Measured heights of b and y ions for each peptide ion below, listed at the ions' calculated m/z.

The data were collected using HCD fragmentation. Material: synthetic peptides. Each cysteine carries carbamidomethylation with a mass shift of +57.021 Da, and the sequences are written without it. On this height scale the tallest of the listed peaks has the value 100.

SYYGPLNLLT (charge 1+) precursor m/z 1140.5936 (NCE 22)
460.277 2 y4
471.187 2 b4
568.240 1 b5
670.413 26 y6
681.324 13 b6
727.435 49 y7
795.367 20 b7
890.498 62 y8
908.451 100 b8
1021.535 82 b9

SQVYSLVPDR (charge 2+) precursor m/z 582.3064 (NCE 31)
175.119 16 y1
216.098 100 b2
315.166 28 b3
387.199 35 y3
478.230 2 b4
486.267 18 y4
538.790 2 y9++
599.351 16 y5
686.383 51 y6
777.414 1 b7
849.446 86 y7
948.515 55 y8

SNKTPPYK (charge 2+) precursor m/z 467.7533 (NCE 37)
147.113 28 y1
202.082 10 b2
264.642 3 b5++
310.176 14 y2
330.177 6 b3
367.216 1 y6++
407.229 33 y3
424.237 1 y7++
431.225 11 b4
504.282 100 y4
528.278 5 b5
605.329 24 y5
733.424 9 y6

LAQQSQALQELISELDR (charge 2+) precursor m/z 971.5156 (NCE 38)
175.119 100 y1
185.128 31 b2
290.146 15 y2
313.187 46 b3
403.230 37 y3
441.246 12 b4
528.278 11 b5
532.273 19 y4
619.305 91 y5
656.336 5 b6
727.373 7 b7
732.389 43 y6
840.457 2 b8
845.473 48 y7
974.515 45 y8
1102.574 59 y9
1215.658 60 y10
1286.695 53 y11
1414.754 19 y12
1501.786 32 y13
1629.844 6 y14

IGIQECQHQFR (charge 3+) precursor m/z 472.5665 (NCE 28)
171.113 11 b2
175.119 4 y1
284.197 2 b3
294.156 1 y4++
322.187 7 y2
438.201 5 y6++
450.246 9 y3
502.722 12 y7++
566.751 30 y8++
587.305 9 y4
623.293 20 y9++
651.804 100 y10++
715.363 3 y5
875.394 5 y6
1004.437 6 y7
1132.495 2 y8

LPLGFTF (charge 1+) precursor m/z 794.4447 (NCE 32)
166.086 47 y1
211.144 83 b2
267.134 100 y2
324.228 36 b3
381.250 64 b4
528.318 31 b5
629.366 36 b6
681.361 70 y6

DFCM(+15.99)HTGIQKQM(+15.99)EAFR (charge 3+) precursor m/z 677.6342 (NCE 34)
175.119 100 y1
263.103 32 b2
322.187 14 y2
393.224 43 y3
399.184 7 y6++
423.133 29 b3
463.232 29 y7++
522.267 39 y4
527.261 11 y8++
612.314 25 y10++
662.838 32 y11++
669.302 61 y5
707.228 7 b5
731.367 32 y12++
797.361 50 y6
804.885 11 y13++
865.297 11 b7
884.900 11 y14++
925.456 18 y7
978.381 11 b8
1106.439 7 b9